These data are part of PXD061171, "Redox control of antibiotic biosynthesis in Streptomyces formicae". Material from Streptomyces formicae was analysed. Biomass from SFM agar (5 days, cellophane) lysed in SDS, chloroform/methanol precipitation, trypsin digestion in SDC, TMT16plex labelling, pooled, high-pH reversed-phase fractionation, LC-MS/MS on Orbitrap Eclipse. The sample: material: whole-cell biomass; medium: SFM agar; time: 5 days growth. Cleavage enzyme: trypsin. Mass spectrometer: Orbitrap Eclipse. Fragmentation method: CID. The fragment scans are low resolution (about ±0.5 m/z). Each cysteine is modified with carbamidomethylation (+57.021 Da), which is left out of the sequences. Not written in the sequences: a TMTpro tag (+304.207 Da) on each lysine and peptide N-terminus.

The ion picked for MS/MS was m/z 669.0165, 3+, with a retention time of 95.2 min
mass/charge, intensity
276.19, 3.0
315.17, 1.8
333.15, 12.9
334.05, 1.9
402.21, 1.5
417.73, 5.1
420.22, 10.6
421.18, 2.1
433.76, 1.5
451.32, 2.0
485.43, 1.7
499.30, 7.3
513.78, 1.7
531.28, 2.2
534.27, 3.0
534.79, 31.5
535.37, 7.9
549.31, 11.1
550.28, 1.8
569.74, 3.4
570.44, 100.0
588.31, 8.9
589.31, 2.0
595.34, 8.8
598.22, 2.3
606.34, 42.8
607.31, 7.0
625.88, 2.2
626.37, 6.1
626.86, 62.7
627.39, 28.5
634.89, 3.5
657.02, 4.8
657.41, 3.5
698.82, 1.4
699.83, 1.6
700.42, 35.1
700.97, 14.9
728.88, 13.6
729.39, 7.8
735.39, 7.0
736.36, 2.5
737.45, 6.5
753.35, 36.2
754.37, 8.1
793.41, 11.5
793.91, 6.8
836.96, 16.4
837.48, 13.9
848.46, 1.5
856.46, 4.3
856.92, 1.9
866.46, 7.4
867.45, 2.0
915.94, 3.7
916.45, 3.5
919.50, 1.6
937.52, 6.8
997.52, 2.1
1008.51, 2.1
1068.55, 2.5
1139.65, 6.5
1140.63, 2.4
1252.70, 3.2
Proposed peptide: FVADPYAALFGESGTR
Estimated probability: 99%
Other contenders: -
Formula: C86[13C]7H138N20[15N]2O27
Precursor error: -0.0 ppm
Explained intensity: 76%
Backbone bonds with an ion: 11 of 15
From protein: Siderophore biosynthesis non-ribosomal peptide synthetase modules (KY5_3423, A0A291Q9R1)
Location: 1923-1938
Protein's organism: Streptomyces formicae
Stretches of unproven order: F1-D4, P5-Y6
Peak annotations: 276.19 y2; 333.15 y3; 420.22 y4; 549.31 y5; 606.34 y6; 753.35 y7; 866.46 y8; 937.52 y9; 1008.51 y10; 634.89 y12(2+); 737.45 b4; 997.52 b6; 1068.55 b7; 534.79 b7(2+); 1139.65 b8; 570.44 b8(2+); 1252.70 b9; 626.86 b9(2+); 700.42 b10(2+); 728.88 b11(2+); 793.41 b12(2+); 836.96 b13(2+); 915.94 b15(2+); 531.28 y5-18; 588.31 y6-18; 735.39 y7-18; 625.88 y12-18(2+); 856.46 b14-18(2+); 421.18 y4 M+1; 550.28 y5 M+1; 589.31 y6-18 M+1; 607.31 y6 M+1; 754.37 y7 M+1; 867.45 y8 M+1; 1140.63 b8 M+1